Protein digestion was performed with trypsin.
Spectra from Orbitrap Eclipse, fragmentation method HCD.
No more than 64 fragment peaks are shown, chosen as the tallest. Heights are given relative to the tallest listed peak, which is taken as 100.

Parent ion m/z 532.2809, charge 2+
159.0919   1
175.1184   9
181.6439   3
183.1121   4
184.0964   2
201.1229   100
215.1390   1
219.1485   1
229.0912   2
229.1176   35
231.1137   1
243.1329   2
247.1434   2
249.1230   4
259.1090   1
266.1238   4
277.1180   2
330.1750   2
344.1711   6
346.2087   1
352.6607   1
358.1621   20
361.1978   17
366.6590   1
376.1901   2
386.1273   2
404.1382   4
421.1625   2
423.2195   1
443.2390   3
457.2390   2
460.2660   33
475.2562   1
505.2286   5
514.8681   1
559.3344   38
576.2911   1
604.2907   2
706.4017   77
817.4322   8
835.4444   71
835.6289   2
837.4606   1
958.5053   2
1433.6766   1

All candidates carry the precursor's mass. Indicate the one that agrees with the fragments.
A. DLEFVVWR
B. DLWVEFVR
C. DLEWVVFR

Result: A, DLEFVVWR. Looking at matched b and y ions, we get 10 for A, 3 for B and 5 for C.

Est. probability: 0.99
Labelled peaks: 175.1184 (y1), 361.1978 (y2), 460.2660 (y3), 559.3344 (y4), 706.4017 (y5), 835.4444 (y6), 229.1176 (b2), 358.1621 (b3), 505.2286 (b4), 604.2907 (b5), 344.1711 (y2-NH3), 443.2390 (y3-NH3), 817.4322 (y6-H2O), 201.1229 (a2), 215.1390 (internal LE-CO), 219.1485 (internal FV-CO), 243.1329 (internal LE), 247.1434 (internal FV), 249.1230 (internal EF-CO), 259.1090 (internal EF-H2O), 277.1180 (internal EF), 475.2562 (internal EFVV), 159.0919 (imm. W)